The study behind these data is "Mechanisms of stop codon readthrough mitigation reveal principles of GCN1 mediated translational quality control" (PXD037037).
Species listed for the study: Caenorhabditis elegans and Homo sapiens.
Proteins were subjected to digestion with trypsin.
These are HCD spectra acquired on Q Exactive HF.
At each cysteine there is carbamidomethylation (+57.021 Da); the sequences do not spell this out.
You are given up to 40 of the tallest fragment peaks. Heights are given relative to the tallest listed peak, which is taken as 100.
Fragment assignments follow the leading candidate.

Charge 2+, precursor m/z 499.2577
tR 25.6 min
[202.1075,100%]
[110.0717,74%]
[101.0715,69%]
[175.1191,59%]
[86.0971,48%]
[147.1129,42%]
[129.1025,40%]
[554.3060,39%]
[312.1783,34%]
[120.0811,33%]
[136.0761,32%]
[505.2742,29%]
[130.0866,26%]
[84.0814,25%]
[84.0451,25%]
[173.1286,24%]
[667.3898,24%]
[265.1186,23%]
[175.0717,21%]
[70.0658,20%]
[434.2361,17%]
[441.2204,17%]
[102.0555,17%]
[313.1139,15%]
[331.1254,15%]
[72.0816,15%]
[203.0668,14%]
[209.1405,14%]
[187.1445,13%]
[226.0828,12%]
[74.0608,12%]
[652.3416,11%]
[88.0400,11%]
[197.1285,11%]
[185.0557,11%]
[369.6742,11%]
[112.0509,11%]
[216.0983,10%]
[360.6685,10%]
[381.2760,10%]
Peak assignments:
175.1191,y1 +R
312.1783,y2 +H
441.2204,y3 +E
554.3060,y4 +L
667.3898,y5 +I
203.0668,b2 +DS
331.1254,b3 +Q
185.0557,b2-H2O
313.1139,b3-H2O
88.0400,a1
175.0717,a2
84.0451,Imm-E-H2O
86.0971,Imm-L/I
101.0715,Imm-Q
102.0555,Imm-E
110.0717,Imm-H
Peptide call: DSQILEHR (high, 99%)
Molecular formula: C41H68N14O15
Calculated monoisotopic mass: 996.4989 Da
Error: +2.0 ppm
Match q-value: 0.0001
Species: Caenorhabditis elegans